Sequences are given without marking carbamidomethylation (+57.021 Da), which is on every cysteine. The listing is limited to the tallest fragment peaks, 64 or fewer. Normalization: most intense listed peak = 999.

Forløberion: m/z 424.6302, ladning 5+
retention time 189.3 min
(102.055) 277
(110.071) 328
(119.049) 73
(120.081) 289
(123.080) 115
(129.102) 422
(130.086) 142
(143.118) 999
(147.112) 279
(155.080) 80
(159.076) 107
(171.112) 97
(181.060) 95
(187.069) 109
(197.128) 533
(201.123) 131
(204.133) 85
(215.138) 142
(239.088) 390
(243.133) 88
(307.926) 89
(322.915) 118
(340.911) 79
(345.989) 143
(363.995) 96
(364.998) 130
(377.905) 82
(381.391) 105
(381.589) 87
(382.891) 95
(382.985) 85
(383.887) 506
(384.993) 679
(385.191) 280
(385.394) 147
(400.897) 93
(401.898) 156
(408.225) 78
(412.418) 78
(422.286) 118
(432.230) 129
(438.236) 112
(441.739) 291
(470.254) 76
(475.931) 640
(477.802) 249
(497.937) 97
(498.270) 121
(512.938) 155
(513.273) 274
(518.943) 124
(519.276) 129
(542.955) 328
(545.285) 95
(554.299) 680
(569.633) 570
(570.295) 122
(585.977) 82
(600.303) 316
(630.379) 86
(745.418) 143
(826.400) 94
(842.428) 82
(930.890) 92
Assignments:
147.112	y1 +K
745.418	y6
441.739	y7 2+ +H
554.299	y9 2+ +PQ
497.937	y12 3+ +LRD
569.633	y14 3+ +SQ
171.112	b2 +AV
129.102	y1-H2O
130.086	y1-NH3
143.118	a2
513.273	internal QLRD
102.055	immonium E
110.071	immonium H
498.270	y12 3+ M+1
Peptide candidates:
* AVELSQLRDPQHDLDRVK	fairly high
Theoretical neutral mass: 2118.1182 Da | Error: -1.7 ppm | Matched intensity: 36% | Bonds covered: 7 of 17 | Order not shown by the fragments: A1-V2, E3-L4, S5-Q6, L7-D9, P10-Q11, D13-V17

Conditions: The sample material stems from Homo sapiens. Experimental condition: material: colorectal tissue, microdissected cells (FFPE); clinical group: normal mucosa. Dissociation method: HCD.